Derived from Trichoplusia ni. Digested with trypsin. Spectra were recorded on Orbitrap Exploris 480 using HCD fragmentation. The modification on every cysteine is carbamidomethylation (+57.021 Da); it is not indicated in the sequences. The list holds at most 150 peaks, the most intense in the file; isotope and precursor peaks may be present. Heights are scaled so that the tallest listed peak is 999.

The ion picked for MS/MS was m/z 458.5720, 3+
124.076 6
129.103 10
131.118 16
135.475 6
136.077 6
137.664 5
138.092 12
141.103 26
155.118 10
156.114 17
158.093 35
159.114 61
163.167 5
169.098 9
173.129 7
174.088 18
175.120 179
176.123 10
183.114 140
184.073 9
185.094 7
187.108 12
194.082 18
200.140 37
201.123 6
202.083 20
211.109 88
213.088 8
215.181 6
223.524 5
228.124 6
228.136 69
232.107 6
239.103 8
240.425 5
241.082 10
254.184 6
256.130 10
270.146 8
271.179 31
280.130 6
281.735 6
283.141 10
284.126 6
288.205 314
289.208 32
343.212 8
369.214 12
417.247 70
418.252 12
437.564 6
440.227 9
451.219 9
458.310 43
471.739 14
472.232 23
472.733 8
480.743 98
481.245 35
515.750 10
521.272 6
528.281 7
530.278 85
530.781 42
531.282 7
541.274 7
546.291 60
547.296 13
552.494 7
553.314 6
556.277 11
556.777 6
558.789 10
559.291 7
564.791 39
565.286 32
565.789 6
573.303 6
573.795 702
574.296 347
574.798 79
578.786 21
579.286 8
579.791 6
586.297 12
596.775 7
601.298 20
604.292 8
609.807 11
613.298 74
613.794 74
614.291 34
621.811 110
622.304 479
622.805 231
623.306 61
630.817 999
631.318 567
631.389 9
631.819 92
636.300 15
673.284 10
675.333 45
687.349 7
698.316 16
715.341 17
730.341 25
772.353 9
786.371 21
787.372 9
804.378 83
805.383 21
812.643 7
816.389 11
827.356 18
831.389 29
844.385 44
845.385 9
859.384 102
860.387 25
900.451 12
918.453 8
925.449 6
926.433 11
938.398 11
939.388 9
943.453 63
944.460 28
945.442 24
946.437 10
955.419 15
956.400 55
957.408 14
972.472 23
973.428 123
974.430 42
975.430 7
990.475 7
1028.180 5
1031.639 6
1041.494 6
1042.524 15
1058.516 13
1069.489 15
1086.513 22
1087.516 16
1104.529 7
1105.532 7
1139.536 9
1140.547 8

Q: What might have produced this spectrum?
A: LNSVREEEELR [0.99]

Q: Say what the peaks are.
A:
158.093 y(1)-NH3
159.114 int(SV-CO)
169.098 int(SV-H2O)
174.088 int(NS-CO)
175.120 y(1)
176.123 y(1) isotope
184.073 int(NS-H2O)
187.108 int(SV)
200.140 a(2)
202.083 int(NS)
211.109 b(2)-NH3
228.136 b(2)
271.179 y(2)-NH3
288.205 y(2)
289.208 y(2) isotope
343.212 int(SVR)
417.247 y(3)
418.252 y(3) isotope
471.739 y(7)-H2O++
472.232 y(7)-NH3++
472.733 y(7)-NH3++ isotope
480.743 y(7)++
481.245 y(7)++ isotope
521.272 y(8)-H2O++
528.281 y(4)-H2O
530.278 y(8)++
530.781 y(8)++ isotope
531.282 y(8)++ 2nd isotope
546.291 y(4)
547.296 y(4) isotope
553.314 b(5)-NH3
564.791 y(9)-H2O++
573.795 y(9)++
574.296 y(9)++ isotope
574.798 y(9)++ 2nd isotope
621.811 y(10)-H2O++
622.304 y(10)-NH3++
622.805 y(10)-NH3++ isotope
623.306 y(10)-NH3++ 2nd isotope
630.817 y(10)++
631.318 y(10)++ isotope
631.819 y(10)++ 2nd isotope
675.333 y(5)
786.371 y(6)-H2O
787.372 y(6)-H2O isotope
804.378 y(6)
805.383 y(6) isotope
943.453 y(7)-NH3
944.460 y(7)-NH3 isotope
1042.524 y(8)-NH3
1058.516 a(9)
1069.489 b(9)-NH3
1086.513 b(9)
1087.516 b(9) isotope

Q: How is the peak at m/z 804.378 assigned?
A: m/z 804.378: y(6), the last 6 residues (EEEELR), charge 1+.